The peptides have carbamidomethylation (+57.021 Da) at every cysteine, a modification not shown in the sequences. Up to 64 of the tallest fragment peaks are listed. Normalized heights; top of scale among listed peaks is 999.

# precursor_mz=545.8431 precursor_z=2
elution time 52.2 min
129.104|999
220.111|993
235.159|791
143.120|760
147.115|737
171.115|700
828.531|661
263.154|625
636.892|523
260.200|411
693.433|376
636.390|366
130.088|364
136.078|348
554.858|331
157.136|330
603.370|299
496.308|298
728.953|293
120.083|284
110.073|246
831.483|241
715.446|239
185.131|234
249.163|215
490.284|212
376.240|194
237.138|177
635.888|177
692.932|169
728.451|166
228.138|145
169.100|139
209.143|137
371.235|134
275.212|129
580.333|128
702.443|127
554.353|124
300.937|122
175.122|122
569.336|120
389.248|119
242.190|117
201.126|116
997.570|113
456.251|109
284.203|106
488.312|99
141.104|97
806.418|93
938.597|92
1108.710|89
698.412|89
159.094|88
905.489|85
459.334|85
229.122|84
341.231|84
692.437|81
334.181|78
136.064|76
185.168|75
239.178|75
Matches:
1. [Delta:H(2)C(2)]-VHINIVEIK [75%]
Assignments: 110.073 [Imm-H], 129.104 [y1-H2O], 130.088 [y1-NH3], 147.115 [y1], 235.159 [a2], 242.190 [y2-H2O], 260.200 [y2], 263.154 [b2], 371.235 [y3-H2O], 376.240 [b3], 389.248 [y3], 456.251 [internal-NIVE], 488.312 [y4], 490.284 [b4], 603.370 [b5], 698.412 [y6-NH3], 702.443 [b6], 715.446 [y6], 828.531 [y7], 831.483 [b7]

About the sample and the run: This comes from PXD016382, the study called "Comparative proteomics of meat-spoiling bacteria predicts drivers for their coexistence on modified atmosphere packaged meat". Conditions of this sample: material: bacterial cells; medium: meat simulation medium; time: exponential growth phase. The protease here was trypsin. Instrument = Q Exactive HF-X; fragmentation = HCD.